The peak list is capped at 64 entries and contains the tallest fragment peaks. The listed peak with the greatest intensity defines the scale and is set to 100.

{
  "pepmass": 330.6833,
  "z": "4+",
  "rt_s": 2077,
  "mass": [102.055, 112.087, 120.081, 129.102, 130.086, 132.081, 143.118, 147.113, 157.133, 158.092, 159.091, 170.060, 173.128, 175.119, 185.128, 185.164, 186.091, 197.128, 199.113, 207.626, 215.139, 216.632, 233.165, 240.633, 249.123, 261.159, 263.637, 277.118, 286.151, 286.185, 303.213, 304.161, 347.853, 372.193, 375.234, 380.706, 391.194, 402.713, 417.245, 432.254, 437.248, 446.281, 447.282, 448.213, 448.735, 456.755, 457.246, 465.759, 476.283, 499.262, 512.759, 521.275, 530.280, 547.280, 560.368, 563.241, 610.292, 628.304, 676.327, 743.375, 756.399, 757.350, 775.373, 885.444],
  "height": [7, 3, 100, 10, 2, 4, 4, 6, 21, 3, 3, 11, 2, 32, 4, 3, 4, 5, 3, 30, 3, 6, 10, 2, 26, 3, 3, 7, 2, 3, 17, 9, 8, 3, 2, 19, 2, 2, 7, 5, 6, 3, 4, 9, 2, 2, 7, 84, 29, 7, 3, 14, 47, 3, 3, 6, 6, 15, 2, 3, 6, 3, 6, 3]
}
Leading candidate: IFEGLGRDEKR
Estimated confidence: secure
Molecular formula: C57H94N18O18
Calculated monoisotopic mass: 1318.6993 Da
Error: +3.6 ppm
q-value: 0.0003
Measured neutral mass: 1318.704 Da
Peak identities: 175.119 = y1 +R, 303.213 = y2 +K, 432.254 = y3 +E, 216.632 = y3^2, 547.280 = y4 +D, 380.706 = y6^2 +GR, 437.248 = y7^2 +L, 465.759 = y8^2 +G, 530.280 = y9^2 +E, 261.159 = b2 +IF, 158.092 = y1-NH3, 286.185 = y2-NH3, 207.626 = y3-H2O^2, 743.375 = y6-NH3, 456.755 = y8-H2O^2, 457.246 = y8-NH3^2, 521.275 = y9-H2O^2, 372.193 = b3-H2O, 756.399 = b7-NH3, 233.165 = a2, 249.123 = int FE-CO, 277.118 = int FE, 102.055 = E immonium, 112.087 = R-NH3 immonium, 120.081 = F immonium
Probable second peptide in the scan: WKIDGSER (3+), giving 304.161 = y2, 391.194 = y3, 448.213 = y4, 563.241 = y5, 676.327 = y6

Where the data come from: Digest: trypsin. Instrument: Orbitrap Fusion (fragmentation by HCD).